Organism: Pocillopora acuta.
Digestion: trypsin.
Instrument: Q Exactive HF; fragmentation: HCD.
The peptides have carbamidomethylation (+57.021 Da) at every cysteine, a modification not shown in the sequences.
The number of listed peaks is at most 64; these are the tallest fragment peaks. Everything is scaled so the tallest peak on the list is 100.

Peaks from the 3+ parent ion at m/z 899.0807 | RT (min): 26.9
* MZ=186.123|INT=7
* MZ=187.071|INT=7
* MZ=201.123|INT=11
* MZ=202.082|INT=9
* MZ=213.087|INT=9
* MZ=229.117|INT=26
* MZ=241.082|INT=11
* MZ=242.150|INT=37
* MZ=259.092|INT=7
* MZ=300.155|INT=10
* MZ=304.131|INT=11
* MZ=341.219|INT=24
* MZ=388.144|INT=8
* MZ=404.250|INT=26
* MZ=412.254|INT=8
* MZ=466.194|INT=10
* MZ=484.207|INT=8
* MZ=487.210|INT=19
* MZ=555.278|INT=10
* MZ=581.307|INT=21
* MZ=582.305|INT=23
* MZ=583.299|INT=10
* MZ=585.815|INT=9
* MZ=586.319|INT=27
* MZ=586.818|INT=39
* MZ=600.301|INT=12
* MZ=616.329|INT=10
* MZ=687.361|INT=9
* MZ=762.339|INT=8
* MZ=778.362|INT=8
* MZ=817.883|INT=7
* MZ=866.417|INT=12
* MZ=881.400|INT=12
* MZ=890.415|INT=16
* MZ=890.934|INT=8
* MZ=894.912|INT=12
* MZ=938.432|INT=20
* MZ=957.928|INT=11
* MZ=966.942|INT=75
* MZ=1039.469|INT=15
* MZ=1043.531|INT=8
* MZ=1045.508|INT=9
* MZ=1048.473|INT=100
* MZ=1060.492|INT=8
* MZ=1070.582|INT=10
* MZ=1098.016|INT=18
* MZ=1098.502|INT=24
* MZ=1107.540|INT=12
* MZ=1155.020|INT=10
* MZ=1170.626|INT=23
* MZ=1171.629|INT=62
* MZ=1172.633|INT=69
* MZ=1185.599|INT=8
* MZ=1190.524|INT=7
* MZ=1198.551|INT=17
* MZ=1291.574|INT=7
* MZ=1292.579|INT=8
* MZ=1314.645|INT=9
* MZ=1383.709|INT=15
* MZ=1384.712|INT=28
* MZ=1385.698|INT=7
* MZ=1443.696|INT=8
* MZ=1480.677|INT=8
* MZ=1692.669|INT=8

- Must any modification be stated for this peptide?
  No, there is none to report.

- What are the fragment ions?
  404.250 -> y4 | 616.329 -> y6 | 687.361 -> y7 | 1070.582 -> y10 | 1185.599 -> y11 | 1314.645 -> y12 | 1443.696 -> y13 | 894.912 -> y16²⁺ | 938.432 -> y17²⁺ | 966.942 -> y18²⁺ | 1048.473 -> y19²⁺ | 1098.016 -> y20²⁺ | 1155.020 -> y21²⁺ | 1198.551 -> y22²⁺ | 1291.574 -> y24²⁺ | 229.117 -> b2 | 300.155 -> b3 | 600.301 -> b6 | 778.362 -> y14-NH3²⁺ | 957.928 -> y18-H2O²⁺ | 1039.469 -> y19-H2O²⁺ | 484.207 -> b5-NH3 | 201.123 -> a2 | 388.144 -> int. DASN

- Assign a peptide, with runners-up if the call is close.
  IDASNVYGSSEEEEDNLRAPDGSLK (99%)

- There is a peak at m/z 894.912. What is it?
  Identity of m/z 894.912: y16²⁺ - the last 16 residues (SEEEEDNLRAPDGSLK), charge 2+.

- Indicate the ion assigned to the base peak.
  m/z 1048.473 is labelled y19²⁺, which refers to the last 19 residues (YGSSEEEEDNLRAPDGSLK), charge 2+.

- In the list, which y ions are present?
  y4, y6, y7, y10, y11, y12, y13, y16, y17, y18, y19, y20, y21, y22 and y24.